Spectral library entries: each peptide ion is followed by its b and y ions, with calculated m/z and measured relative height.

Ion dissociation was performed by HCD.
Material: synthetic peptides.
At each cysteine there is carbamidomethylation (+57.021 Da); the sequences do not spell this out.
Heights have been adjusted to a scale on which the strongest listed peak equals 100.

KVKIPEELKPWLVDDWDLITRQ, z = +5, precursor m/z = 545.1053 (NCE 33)
<pre>
#1 mass_to_charge: 147.076 | I: 4 | assignment: y1
#2 mass_to_charge: 228.171 | I: 4 | assignment: b2
#3 mass_to_charge: 259.158 | I: 6 | assignment: y4^2
#4 mass_to_charge: 303.178 | I: 6 | assignment: y2
#5 mass_to_charge: 315.700 | I: 5 | assignment: y5^2
#6 mass_to_charge: 356.266 | I: 4 | assignment: b3
#7 mass_to_charge: 404.225 | I: 100 | assignment: y3
#8 mass_to_charge: 412.747 | I: 3 | assignment: b7^2
#9 mass_to_charge: 450.271 | I: 1 | assignment: b11^3
#10 mass_to_charge: 469.289 | I: 1 | assignment: b8^2
#11 mass_to_charge: 469.350 | I: 16 | assignment: b4
#12 mass_to_charge: 487.966 | I: 4 | assignment: b12^3
#13 mass_to_charge: 517.309 | I: 81 | assignment: y4
#14 mass_to_charge: 520.989 | I: 4 | assignment: b13^3
#15 mass_to_charge: 533.337 | I: 3 | assignment: b9^2
#16 mass_to_charge: 559.331 | I: 7 | assignment: b14^3
#17 mass_to_charge: 597.673 | I: 17 | assignment: b15^3
#18 mass_to_charge: 630.393 | I: 28 | assignment: y5
#19 mass_to_charge: 659.700 | I: 2 | assignment: b16^3
#20 mass_to_charge: 674.903 | I: 4 | assignment: b11^2
#21 mass_to_charge: 695.445 | I: 1 | assignment: b6
#22 mass_to_charge: 698.042 | I: 2 | assignment: b17^3
#23 mass_to_charge: 731.445 | I: 15 | assignment: b12^2
#24 mass_to_charge: 745.420 | I: 11 | assignment: y6
#25 mass_to_charge: 780.979 | I: 16 | assignment: b13^2
#26 mass_to_charge: 824.488 | I: 2 | assignment: b7
#27 mass_to_charge: 838.493 | I: 7 | assignment: b14^2
#28 mass_to_charge: 896.006 | I: 21 | assignment: b15^2
#29 mass_to_charge: 937.572 | I: 4 | assignment: b8
#30 mass_to_charge: 1046.559 | I: 10 | assignment: b17^2
#31 mass_to_charge: 1065.667 | I: 2 | assignment: b9
</pre>

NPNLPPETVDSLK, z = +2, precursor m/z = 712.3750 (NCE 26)
<pre>
#1 mass_to_charge: 147.113 | I: 1 | assignment: y1
#2 mass_to_charge: 212.103 | I: 21 | assignment: b2
#3 mass_to_charge: 326.146 | I: 12 | assignment: b3
#4 mass_to_charge: 347.229 | I: 1 | assignment: y3
#5 mass_to_charge: 439.230 | I: 27 | assignment: b4
#6 mass_to_charge: 493.264 | I: 16 | assignment: y9^2
#7 mass_to_charge: 549.806 | I: 2 | assignment: y10^2
#8 mass_to_charge: 655.354 | I: 9 | assignment: y12^2
#9 mass_to_charge: 888.467 | I: 8 | assignment: y8
#10 mass_to_charge: 985.520 | I: 100 | assignment: y9
#11 mass_to_charge: 1098.604 | I: 11 | assignment: y10
#12 mass_to_charge: 1212.647 | I: 3 | assignment: y11
</pre>

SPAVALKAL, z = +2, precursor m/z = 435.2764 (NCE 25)
<pre>
#1 mass_to_charge: 132.102 | I: 13 | assignment: y1
#2 mass_to_charge: 185.092 | I: 48 | assignment: b2
#3 mass_to_charge: 203.139 | I: 16 | assignment: y2
#4 mass_to_charge: 256.129 | I: 67 | assignment: b3
#5 mass_to_charge: 331.234 | I: 21 | assignment: y3
#6 mass_to_charge: 334.211 | I: 4 | assignment: b7^2
#7 mass_to_charge: 343.234 | I: 4 | assignment: y7^2
#8 mass_to_charge: 355.198 | I: 27 | assignment: b4
#9 mass_to_charge: 369.729 | I: 11 | assignment: b8^2
#10 mass_to_charge: 391.760 | I: 100 | assignment: y8^2
#11 mass_to_charge: 426.235 | I: 10 | assignment: b5
#12 mass_to_charge: 444.318 | I: 22 | assignment: y4
#13 mass_to_charge: 515.355 | I: 84 | assignment: y5
#14 mass_to_charge: 539.319 | I: 11 | assignment: b6
#15 mass_to_charge: 614.424 | I: 46 | assignment: y6
#16 mass_to_charge: 667.414 | I: 10 | assignment: b7
#17 mass_to_charge: 685.461 | I: 60 | assignment: y7
#18 mass_to_charge: 738.451 | I: 15 | assignment: b8
#19 mass_to_charge: 782.513 | I: 3 | assignment: y8
</pre>

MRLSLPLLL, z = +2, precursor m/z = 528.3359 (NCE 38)
<pre>
#1 mass_to_charge: 132.102 | I: 14 | assignment: y1
#2 mass_to_charge: 245.186 | I: 21 | assignment: y2
#3 mass_to_charge: 288.149 | I: 4 | assignment: b2
#4 mass_to_charge: 349.705 | I: 12 | assignment: b6^2
#5 mass_to_charge: 401.233 | I: 1 | assignment: b3
#6 mass_to_charge: 455.323 | I: 2 | assignment: y4
#7 mass_to_charge: 488.265 | I: 9 | assignment: b4
#8 mass_to_charge: 601.349 | I: 83 | assignment: b5
#9 mass_to_charge: 698.402 | I: 11 | assignment: b6
#10 mass_to_charge: 811.486 | I: 100 | assignment: b7
#11 mass_to_charge: 924.570 | I: 10 | assignment: b8
</pre>